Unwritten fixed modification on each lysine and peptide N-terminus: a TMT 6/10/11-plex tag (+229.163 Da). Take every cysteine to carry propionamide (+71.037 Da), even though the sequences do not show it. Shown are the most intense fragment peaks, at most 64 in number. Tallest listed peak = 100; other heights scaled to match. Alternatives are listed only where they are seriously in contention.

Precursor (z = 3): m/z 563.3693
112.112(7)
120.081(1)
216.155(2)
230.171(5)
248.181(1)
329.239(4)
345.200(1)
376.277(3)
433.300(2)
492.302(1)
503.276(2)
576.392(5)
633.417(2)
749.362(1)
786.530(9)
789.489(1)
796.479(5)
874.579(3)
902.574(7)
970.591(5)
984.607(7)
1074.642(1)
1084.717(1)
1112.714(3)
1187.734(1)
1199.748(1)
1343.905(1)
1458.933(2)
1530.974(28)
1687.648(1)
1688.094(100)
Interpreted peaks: y1 = 376.277; y3 = 576.392; y5 = 786.530; y8 = 1343.905; b1 = 345.200; b3 = 789.489; b4 = 902.574; b6 = 1112.714; b7 = 1199.748; a4 = 874.579; a6 = 1084.717; precursor = 1688.094; whole tag = 230.171
Possible peptides:
#1 DSKIPISIK [90%]
PTMs: only the fixed ones
Precursor error: +0.5 ppm
Protein: APC membrane recruitment protein 2 (Amer2, Q8CCJ4)
Protein positions: 606-614
Species: Mus musculus
Measured neutral mass: 1687.086 Da
Order taken from the database: S2-K3, P5-I6

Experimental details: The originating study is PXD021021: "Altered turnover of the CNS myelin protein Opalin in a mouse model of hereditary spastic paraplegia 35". The sample under study is from Mus musculus. The sample: material: brain myelin; mixed conditions: wild type and FA2H knockout at 6, 13 and 17 months. Proteolysis: trypsin. Acquisition instrument: LTQ Orbitrap Velos. Charge deconvolution was applied to those fragments whose charge was readable.